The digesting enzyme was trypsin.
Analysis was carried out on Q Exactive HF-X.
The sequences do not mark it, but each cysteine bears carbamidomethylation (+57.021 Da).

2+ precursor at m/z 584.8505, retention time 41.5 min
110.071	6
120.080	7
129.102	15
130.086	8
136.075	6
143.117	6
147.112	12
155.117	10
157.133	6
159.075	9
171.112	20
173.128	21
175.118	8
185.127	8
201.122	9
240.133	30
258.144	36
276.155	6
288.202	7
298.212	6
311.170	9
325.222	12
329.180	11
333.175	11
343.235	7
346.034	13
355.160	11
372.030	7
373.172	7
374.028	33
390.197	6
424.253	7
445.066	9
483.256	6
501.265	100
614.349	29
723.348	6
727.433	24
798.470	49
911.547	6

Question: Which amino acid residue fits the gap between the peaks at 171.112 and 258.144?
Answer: The gap equals 87.032 and corresponds to serine (S), which has a residue mass of 87.032.

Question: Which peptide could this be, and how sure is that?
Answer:
1) LGSIALLPAGEK [99%]

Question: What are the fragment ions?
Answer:
| m/z | ion |
|---|---|
| 501.265 | y5 |
| 798.470 | y8 |
| 258.144 | b3 |
| 240.133 | b3-H2O |
| 614.349 | y6 |
| 727.433 | y7 |
| 173.128 | int SI-CO |
| 171.112 | b2 |
| 129.102 | y1-H2O |
| 147.112 | y1 |
| 355.160 | int PAGE |
| 333.175 | y3 |
| 329.180 | int GSIA |
| 201.122 | int SI |
| 185.127 | int IA |
| 130.086 | y1-NH3 |
| 424.253 | b5-H2O |
| 143.117 | a2 |
| 157.133 | int IA-CO |
| 276.155 | y2 |
| 483.256 | y5-H2O |
| 911.547 | y9 |
| 298.212 | int IAL |

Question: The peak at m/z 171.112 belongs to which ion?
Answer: The peak at m/z 171.112 is the ion b2, which here means the first 2 residues (LG), charge 1+.

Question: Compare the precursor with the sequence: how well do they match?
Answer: Theoretical m/z 584.8504; mass error +0.1 ppm.

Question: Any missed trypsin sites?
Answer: Count: 0.